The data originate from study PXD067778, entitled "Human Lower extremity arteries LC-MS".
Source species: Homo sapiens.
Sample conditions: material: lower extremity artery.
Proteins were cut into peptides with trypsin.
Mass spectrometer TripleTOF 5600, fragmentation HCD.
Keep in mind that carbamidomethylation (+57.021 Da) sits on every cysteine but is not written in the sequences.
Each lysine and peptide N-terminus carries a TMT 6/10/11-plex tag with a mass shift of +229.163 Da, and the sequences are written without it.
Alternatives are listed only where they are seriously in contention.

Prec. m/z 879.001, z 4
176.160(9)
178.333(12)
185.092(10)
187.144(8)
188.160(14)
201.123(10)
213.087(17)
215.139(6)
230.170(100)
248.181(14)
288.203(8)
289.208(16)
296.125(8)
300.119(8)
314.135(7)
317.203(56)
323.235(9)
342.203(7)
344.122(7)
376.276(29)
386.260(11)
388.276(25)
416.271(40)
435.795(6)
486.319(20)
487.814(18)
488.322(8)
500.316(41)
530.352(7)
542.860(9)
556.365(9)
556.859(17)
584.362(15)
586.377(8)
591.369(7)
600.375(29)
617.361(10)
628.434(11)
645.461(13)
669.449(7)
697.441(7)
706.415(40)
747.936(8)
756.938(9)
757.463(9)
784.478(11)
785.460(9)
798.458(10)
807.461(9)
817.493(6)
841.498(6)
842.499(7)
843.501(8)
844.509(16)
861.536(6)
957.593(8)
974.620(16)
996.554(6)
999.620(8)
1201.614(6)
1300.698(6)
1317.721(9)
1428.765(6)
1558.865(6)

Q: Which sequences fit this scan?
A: SVPKEISPDTTLLDLQNNDISELRK
Probability: 99%
Alternatives: none in contention

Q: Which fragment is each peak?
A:
mz,ion
376.276,y1
645.461,y3
323.235,y3++
861.536,y5
974.620,y6
487.814,y6++
1558.865,y11
317.203,b1
416.271,b2
435.795,b4++
999.620,b5
500.316,b5++
556.859,b6++
600.375,b7++
706.415,b9++
756.938,b10++
807.461,b11++
628.434,y3-NH3
844.509,y5-NH3
957.593,y6-NH3
1300.698,y9-NH3
1428.765,y10-NH3
591.369,b7-H2O++
747.936,b10-H2O++
798.458,b11-H2O++
289.208,a1
388.276,a2
185.092,internal-SP
187.144,internal-TL-CO
201.123,internal-IS
213.087,internal-PD
215.139,internal-TL
296.125,internal-PDT-H2O
300.119,internal-SPD
314.135,internal-PDT
342.203,internal-LLD
344.122,internal-NND
584.362,internal-PKE
697.441,internal-PKEI
784.478,internal-PKEIS
230.170,tag ion